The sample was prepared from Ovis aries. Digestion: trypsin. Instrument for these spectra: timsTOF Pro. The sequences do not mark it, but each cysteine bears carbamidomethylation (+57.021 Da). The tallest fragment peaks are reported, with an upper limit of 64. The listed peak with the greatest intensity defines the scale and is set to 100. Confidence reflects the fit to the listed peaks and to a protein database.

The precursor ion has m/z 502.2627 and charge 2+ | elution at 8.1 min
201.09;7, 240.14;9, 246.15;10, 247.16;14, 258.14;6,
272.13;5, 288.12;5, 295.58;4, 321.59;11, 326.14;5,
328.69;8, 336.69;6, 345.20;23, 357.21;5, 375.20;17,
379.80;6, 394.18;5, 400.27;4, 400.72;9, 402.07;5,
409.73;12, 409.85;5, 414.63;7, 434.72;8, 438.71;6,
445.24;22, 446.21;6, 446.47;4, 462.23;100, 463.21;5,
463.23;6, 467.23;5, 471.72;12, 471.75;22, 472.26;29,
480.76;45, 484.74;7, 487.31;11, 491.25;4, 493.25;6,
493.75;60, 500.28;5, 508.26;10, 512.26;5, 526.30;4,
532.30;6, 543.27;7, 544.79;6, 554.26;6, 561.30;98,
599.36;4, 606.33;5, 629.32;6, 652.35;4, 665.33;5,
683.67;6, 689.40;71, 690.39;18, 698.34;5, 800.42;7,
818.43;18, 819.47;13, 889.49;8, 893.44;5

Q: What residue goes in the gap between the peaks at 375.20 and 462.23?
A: The residue matching the gap of 87.03 is serine (S), residue mass 87.03.

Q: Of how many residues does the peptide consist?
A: The peptide is 9 residues long.

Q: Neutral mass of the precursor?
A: The neutral mass is 1002.511 Da, from (m/z − 1.00728) × 2.

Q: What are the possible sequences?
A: TSQKPSEAR - high

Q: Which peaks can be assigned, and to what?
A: 246.15 (y2); 375.20 (y3); 445.24 (b4); 462.23 (y4); 493.25 (precursor-H2O++); 493.75 (precursor-NH3++); 629.32 (b6)

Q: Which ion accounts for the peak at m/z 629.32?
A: That peak, m/z 629.32, is b6: the first 6 residues (TSQKPS), charge 1+.

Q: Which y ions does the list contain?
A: y2, y3 and y4.

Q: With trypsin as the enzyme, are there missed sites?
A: There are none.